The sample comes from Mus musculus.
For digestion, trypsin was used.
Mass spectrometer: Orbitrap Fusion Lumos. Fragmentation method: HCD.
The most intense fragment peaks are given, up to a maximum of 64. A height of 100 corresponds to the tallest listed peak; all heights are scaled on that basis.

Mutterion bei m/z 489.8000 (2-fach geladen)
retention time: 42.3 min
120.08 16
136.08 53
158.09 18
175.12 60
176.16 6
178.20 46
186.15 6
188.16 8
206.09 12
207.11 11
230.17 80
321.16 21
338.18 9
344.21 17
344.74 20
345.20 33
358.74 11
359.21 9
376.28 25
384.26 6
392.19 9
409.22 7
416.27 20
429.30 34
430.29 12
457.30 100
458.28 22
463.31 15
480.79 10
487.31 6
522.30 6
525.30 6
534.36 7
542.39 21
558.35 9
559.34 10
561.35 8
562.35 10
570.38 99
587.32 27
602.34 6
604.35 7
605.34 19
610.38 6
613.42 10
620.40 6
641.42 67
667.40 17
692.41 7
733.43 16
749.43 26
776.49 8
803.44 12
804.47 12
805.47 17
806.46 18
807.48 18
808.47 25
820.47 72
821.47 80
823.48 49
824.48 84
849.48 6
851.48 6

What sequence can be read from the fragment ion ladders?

Precursor neutral mass is 977.585 Da (m/z 489.8000, charge state 2+).

y ladder, read from the C-terminal end, beginning with water plus a proton (19.018):
y1 175.12: +156.10 = R
y2 338.18: +163.06 = Y
y3 409.22: +71.04 = A
y4 522.30: +113.08 = L/I
y6 692.41: +170.11 = a gap, perhaps A + V, or G + L/I
Gap between the last y ion and the whole peptide (MH+): 286.18 = G with the terminal +229.16

For the b series, read from the N-terminus and start from a proton (1.007):
b? 344.21: +343.20 = maybe N, or G + G, after taking off the terminal +229.16
b? 457.30: +113.09 = L/I
b? 570.38: +113.08 = L/I
b? 641.42: +71.04 = A
Last b -> MH+ - H2O (whole peptide): 319.16 = a gap, perhaps R + Y

Across the two ladders, b 344.21 to the complement of y 692.41: 57.02 = G

The matching sequence is [+229.1629]-GGLIAYR, which has a calculated mass of 977.586 Da. The masses do not tell L from I, so that choice is not read from the ladders.

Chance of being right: 0.99
Labelled peaks: 175.12 -> y1, 338.18 -> y2, 409.22 -> y3, 522.30 -> y4, 692.41 -> y6, 344.21 -> b2, 457.30 -> b3, 570.38 -> b4, 641.42 -> b5, 158.09 -> y1-NH3, 321.16 -> y2-NH3, 392.19 -> y3-NH3, 429.30 -> a3, 542.39 -> a4, 613.42 -> a5, 480.79 -> precursor-H2O 2+, 136.08 -> imm Y, 230.17 -> whole tag